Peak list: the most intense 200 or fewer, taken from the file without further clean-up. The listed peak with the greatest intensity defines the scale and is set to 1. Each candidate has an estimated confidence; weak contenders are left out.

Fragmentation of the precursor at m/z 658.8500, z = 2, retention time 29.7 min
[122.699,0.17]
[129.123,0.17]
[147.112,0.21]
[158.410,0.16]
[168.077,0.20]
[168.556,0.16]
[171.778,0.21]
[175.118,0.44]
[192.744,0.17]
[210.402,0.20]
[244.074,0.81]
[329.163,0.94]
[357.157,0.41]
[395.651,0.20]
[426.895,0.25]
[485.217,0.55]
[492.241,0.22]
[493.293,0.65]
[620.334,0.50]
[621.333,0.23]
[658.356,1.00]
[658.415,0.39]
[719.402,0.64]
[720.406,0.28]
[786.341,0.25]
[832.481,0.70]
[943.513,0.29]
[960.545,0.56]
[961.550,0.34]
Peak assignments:
147.11 → y1
244.07 → b2
329.16 → a3
357.16 → b3
485.22 → b4
620.33 → y5
621.33 → y5+i
719.40 → y6
720.41 → y6+i
832.48 → y7
943.51 → y8-NH3
960.55 → y8
961.55 → y8+i
Top candidate: [+26.0157]-C[+57.0215]GIQLVTESRK - 90%
PTMs: an acetaldehyde adduct on the N-terminus and carbamidomethylation on C1 | Mass error: -4.8 ppm | Matched intensity: 57% | From protein: Aldo/keto reductase (Fjoh_0714, A5FM22) | Observed mass: 1315.685 Da

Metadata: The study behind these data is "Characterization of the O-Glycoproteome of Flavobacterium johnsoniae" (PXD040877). The sample under study is from Flavobacterium johnsoniae UW101. Conditions of this sample: strain: UW101; material: soluble fraction; extract: SDS-PAGE gel bands, trypsin digest. Protein digestion was performed with trypsin. The instrument in this experiment was Orbitrap Fusion Lumos.